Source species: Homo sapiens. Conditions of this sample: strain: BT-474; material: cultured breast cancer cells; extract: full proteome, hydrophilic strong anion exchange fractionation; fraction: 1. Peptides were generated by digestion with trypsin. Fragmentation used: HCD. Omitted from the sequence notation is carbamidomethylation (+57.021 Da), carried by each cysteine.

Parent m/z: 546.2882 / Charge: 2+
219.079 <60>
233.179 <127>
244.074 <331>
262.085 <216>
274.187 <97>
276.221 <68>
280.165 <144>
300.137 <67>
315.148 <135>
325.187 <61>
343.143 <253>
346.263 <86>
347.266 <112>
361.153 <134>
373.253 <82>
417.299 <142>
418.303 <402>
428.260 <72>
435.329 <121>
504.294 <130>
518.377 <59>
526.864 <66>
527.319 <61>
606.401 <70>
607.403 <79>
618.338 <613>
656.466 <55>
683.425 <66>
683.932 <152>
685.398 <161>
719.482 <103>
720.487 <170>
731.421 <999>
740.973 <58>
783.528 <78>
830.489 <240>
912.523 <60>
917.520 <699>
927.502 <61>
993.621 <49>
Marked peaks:
244.07: b2-H2O
262.09: b2
274.19: y2
343.14: b3-H2O
361.15: b3
373.25: y3
504.29: y4
618.34: y5
731.42: y6
830.49: y7
917.52: y8
Proposed peptide: (carb)-MSVLNMVVR
P(correct): 99%
Elemental formula: C45H82N14O13S2; Error: -0.8 ppm; Cleavages seen: 7 of 8; Taxon: Homo sapiens; Measured neutral mass: 1090.562 Da; Order taken from the database: V8-R9